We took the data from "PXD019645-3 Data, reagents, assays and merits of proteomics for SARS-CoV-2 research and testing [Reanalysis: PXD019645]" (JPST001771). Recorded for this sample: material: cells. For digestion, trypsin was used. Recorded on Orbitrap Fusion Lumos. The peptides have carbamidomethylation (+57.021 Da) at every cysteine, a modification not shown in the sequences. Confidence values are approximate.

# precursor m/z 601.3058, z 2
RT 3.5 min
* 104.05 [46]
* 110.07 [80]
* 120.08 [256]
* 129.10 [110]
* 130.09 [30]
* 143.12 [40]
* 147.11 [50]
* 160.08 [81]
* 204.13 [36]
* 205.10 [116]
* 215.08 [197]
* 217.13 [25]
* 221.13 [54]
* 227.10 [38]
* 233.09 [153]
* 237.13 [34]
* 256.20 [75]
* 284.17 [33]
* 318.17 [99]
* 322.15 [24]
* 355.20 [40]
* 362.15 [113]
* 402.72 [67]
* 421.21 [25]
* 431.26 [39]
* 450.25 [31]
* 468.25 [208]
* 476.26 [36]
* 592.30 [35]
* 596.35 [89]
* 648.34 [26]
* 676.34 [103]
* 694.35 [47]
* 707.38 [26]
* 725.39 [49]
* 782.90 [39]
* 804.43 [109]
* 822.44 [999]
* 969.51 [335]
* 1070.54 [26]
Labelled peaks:
mz,ion
147.11,y1 +K
284.17,y2 +H
468.25,y4 +PS
596.35,y5 +K
725.39,y6 +E
822.44,y7 +P
969.51,y8 +F
233.09,b2 +MT
129.10,y1-H2O
130.09,y1-NH3
450.25,y4-H2O
707.38,y6-H2O
804.43,y7-H2O
402.72,y7-H2O++
476.26,y8-H2O++
215.08,b2-H2O
362.15,b3-H2O
205.10,a2
227.10,internal PE
322.15,internal PSH
355.20,internal PEK
676.34,internal PEKPSH
104.05,immonium M
110.07,immonium H
120.08,immonium F
Top hit: MTFPEKPSHK, 99%
Mods: none; Chemical formula: C54H84N14O15S; Error: +0.8 ppm; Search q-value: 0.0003; Observed mass: 1200.597 Da; Residues the ladder does not order: M1-T2, P7-S8